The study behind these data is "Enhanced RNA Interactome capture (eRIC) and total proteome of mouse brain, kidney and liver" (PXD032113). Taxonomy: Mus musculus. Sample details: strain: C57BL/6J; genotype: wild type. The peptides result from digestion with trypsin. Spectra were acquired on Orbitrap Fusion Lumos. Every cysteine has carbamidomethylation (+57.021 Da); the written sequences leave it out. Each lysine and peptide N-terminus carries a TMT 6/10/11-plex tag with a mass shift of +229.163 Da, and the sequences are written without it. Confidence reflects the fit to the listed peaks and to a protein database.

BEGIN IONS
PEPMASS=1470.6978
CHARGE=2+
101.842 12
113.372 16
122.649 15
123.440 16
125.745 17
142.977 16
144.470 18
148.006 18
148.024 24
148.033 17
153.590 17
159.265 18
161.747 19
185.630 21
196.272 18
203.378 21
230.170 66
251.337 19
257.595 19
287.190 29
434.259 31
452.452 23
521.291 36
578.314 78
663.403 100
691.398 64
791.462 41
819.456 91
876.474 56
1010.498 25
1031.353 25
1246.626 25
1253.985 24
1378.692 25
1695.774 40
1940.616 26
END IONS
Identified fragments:
m/z 1010.50: y12
m/z 287.19: b1
m/z 434.26: b2
m/z 521.29: b3
m/z 578.31: b4
m/z 691.40: b5
m/z 819.46: b6
m/z 876.47: b7
m/z 1246.63: b11
m/z 663.40: a5
m/z 791.46: a6
m/z 230.17: intact tag
Interpretation: GFSGLQGP(ox)P(ox)GSP(ox)GSP(ox)GEQGPSGASGPAGPR
Assignment confidence: very weak, 35%
Not ruled out: other - moderate, 65%
Observed mass: 2939.381 Da